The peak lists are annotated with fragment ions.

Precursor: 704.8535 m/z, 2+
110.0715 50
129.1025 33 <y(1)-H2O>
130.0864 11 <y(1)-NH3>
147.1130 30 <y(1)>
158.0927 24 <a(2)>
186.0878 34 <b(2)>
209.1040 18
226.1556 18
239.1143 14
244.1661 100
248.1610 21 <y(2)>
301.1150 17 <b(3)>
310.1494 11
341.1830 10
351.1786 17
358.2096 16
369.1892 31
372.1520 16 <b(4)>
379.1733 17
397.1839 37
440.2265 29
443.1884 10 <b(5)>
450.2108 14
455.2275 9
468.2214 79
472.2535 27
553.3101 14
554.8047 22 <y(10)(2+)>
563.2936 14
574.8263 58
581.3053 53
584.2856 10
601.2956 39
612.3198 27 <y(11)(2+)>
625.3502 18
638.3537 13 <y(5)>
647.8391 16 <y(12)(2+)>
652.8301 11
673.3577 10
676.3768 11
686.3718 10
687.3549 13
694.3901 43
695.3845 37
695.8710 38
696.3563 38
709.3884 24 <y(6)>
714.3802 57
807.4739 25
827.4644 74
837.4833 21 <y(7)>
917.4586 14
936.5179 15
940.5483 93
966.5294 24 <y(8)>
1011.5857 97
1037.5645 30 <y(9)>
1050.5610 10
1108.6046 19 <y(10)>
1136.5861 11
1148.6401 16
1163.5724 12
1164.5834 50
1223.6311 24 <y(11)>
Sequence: NADAAEKAYNLTK (confidence 0.90)
Modifications: none | Chemical formula: C60H97N17O22 | Mass error: -4.9 ppm | Explained intensity: 23% | From protein: Pyruvate synthase subunit PorC (porC, Q6LX45) | Precursor neutral mass: 1407.692 Da

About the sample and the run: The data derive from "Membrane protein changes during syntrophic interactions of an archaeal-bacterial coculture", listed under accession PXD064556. Organisms in this study: Nitratidesulfovibrio vulgaris str. Hildenborough and Methanococcus maripaludis S2. The sample: treatment: monoculture; material: whole cells; medium: CCMA medium, anaerobic, 37 °C; time: stationary phase. The digestion used trypsin. Instrument: Orbitrap Exploris 480, HCD.